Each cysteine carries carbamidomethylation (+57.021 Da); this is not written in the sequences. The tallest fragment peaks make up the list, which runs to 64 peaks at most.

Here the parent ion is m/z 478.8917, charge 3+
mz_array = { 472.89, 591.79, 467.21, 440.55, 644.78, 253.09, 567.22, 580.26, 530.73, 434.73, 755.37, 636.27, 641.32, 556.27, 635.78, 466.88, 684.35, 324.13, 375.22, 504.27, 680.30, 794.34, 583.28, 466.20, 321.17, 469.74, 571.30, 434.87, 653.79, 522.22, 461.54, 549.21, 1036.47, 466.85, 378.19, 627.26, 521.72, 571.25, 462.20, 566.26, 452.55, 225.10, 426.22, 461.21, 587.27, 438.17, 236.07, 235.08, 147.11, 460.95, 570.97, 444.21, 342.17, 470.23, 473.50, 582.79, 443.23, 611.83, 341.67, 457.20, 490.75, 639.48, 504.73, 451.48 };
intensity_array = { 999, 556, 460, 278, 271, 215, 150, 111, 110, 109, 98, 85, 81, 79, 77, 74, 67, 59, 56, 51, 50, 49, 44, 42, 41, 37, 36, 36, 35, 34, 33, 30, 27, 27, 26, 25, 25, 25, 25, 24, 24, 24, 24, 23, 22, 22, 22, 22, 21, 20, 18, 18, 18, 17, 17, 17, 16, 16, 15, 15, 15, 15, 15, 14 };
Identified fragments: y_1 +K = 147.11, y_3 +VE = 375.22, y_4 +E = 504.27, y_5 +H = 641.32, y_5^2 = 321.17, y_6 +N = 755.37, y_6^2 = 378.19, y_7^2 +L = 434.73, y_9^2 +NE = 556.27, y_10^2 +A = 591.79, y_11^3 +H = 440.55, b_2 +DH = 253.09, b_3 +A = 324.13, b_4 +N = 438.17, b_5 +E = 567.22, b_6 +L = 680.30, b_7 +N = 794.34, b_8^2 +H = 466.20, b_9^2 +E = 530.73, b_10^2 +V = 580.26, b_11^2 +E = 644.78, y_7-17^2 = 426.22, y_10-18^2 = 582.79, y_10-17^2 = 583.28, b_2-18 = 235.08, b_5-18 = 549.21, b_8-18^2 = 457.20, b_9-18^2 = 521.72, b_10-18^2 = 571.25, b_11-18^2 = 635.78, b_11-17^2 = 636.27, a_2 = 225.10, prec-18^3 = 472.89
What it could be:
- DHANELNHEVEK	very strong
Modifications: none
Chemical formula: C59H91N19O23
Theoretical neutral mass: 1433.6535 Da
Precursor mass error: -0.2 ppm
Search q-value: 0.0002

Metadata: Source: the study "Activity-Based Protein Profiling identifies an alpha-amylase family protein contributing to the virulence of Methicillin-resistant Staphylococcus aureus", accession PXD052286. Taxon: Staphylococcus aureus. The proteins had been digested by trypsin. Instrument: LTQ Orbitrap, CID.